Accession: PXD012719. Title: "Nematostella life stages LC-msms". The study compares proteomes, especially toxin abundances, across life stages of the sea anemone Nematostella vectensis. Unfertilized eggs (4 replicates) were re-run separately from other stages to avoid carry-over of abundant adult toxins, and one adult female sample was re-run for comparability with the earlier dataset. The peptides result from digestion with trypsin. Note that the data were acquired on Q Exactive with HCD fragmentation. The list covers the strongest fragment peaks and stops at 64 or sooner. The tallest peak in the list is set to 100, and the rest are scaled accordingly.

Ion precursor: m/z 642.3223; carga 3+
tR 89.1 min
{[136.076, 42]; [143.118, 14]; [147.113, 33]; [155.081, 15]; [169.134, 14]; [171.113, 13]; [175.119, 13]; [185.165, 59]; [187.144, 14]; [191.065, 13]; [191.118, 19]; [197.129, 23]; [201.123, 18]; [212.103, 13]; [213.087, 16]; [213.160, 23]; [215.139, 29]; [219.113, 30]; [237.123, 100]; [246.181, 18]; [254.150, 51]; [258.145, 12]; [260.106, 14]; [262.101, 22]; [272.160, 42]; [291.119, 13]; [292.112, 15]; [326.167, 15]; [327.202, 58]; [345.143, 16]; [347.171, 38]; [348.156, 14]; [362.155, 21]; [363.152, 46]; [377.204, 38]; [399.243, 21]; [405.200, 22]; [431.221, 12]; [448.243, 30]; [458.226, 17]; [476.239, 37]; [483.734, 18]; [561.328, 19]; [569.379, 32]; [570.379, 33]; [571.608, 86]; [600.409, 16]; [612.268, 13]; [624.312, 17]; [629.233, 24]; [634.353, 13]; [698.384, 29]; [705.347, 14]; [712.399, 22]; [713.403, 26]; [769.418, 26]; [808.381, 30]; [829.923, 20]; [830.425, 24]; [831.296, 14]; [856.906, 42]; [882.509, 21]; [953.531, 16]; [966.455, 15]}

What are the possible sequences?
LVPGGGAC[Carbamidomethyl]EMALAHALTEK
Est. probability: 0.90
Alternatives: n/a

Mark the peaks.
571.61 [y17 3+], 185.17 [a2], 254.15 [int. VPG], 272.16 [y5-H2O 2+], 856.91 [y17 2+], 377.20 [y3], 147.11 [y1], 808.38 [y16 2+], 698.38 [y6], 769.42 [y7], 213.16 [b2], 882.51 [y8], 561.33 [y5], 953.53 [y9], 212.10 [int. PGG], 258.15 [y2-H2O]